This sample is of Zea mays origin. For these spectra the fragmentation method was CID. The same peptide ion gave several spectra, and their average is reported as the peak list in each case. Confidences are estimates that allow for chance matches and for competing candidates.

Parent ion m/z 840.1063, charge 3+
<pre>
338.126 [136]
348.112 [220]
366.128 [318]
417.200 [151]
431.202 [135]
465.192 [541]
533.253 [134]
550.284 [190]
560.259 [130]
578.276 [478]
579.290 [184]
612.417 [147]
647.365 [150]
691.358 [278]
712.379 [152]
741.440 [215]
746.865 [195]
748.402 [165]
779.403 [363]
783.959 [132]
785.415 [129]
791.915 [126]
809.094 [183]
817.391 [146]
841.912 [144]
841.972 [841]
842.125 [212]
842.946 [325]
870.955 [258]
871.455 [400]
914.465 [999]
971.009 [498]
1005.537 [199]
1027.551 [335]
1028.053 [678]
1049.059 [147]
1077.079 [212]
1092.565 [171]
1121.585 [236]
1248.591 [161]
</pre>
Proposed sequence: DSYVLLSGTSMAC(+57.02)PHVSAVVALLK
Probability: 0.90
Competing matches: none
Mods: carbamidomethylation on C13
Calculated mass: 2517.2971 Da
Fragment annotation:
338.126	a3+
348.112	b3-H2O+
366.128	b3+
465.192	b4+
550.284	a5+
560.259	b5-H2O+
578.276	b5+
579.290	b5+ 13C
647.365	y12++
691.358	b6+
748.402	y14++
791.915	y15++
817.391	b8-H2O+
870.955	y17++
871.455	y17++ 13C
914.465	y18++
971.009	y19++
1027.551	y20++
1028.053	y20++ 13C
1077.079	y21++